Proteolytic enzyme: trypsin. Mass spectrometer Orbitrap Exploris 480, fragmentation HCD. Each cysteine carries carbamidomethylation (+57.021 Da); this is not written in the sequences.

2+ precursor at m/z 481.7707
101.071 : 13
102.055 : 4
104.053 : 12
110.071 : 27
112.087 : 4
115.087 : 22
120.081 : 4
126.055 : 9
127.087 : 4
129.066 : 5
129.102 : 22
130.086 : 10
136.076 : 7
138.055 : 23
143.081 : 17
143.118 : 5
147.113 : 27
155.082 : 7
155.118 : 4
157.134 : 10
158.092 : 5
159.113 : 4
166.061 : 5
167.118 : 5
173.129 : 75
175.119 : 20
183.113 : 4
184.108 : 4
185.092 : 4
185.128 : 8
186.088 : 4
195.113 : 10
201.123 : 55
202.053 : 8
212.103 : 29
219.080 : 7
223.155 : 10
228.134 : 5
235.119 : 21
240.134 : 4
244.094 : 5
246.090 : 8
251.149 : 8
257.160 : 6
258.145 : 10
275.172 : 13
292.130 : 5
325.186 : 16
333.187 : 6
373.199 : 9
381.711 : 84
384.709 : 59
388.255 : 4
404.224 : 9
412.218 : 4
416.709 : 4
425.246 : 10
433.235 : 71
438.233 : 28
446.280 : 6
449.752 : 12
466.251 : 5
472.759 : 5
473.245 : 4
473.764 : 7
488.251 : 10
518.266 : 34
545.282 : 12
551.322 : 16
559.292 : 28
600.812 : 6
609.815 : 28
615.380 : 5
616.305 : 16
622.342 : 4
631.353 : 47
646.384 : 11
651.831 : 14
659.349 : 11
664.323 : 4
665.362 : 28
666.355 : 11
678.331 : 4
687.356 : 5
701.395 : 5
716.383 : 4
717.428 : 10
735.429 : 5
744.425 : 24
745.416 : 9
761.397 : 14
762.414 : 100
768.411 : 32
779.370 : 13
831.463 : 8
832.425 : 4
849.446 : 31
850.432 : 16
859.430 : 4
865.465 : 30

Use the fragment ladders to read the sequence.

The precursor's neutral mass is 961.527 Da, given m/z 481.7707 and charge 2+.

Here is the y series, read from the C-terminus and starting from water plus a proton (19.018):
y1 147.113: +128.095 = K
y2 275.172: +128.059 = Q
y3 438.233: +163.061 = Y
y4 551.322: +113.089 = L/I
y5 665.362: +114.040 = N
y6 762.414: +97.052 = P
y7 849.446: +87.032 = S
Gap from the last y ion to MH+: 113.09 = L/I

The b series is read from the N-terminus and starts from a proton (1.007):
b2 201.123: +200.116 = tentatively L/I + S, or T + V, order unknown
b4 412.218: +211.095 = tentatively N + P, order unknown

Answer: the peptide is ISPNIYQK, with calculated mass 961.523 Da. Telling L from I takes more than these masses.

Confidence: near certain, 99%
Peaks accounted for: imm. Q 101.07, y(1)-H2O 129.10, y(1)-NH3 130.09, imm. Y 136.08, y(1) 147.11, a(2) 173.13, b(2)-H2O 183.11, b(2) 201.12, y(2)-H2O 257.16, y(2)-NH3 258.15, y(2) 275.17, internal PNI 325.19, y(5) 2+ 333.19, y(6)-NH3 2+ 373.20, y(6) 2+ 381.71, b(4) 412.22, y(7)-NH3 2+ 416.71, y(3) 438.23, precursor-H2O 2+ 472.76, internal PNIY 488.25, y(4) 551.32, internal PNIYQ 616.31, y(5) 665.36, y(6) 762.41, y(7)-NH3 832.43, y(7) 849.45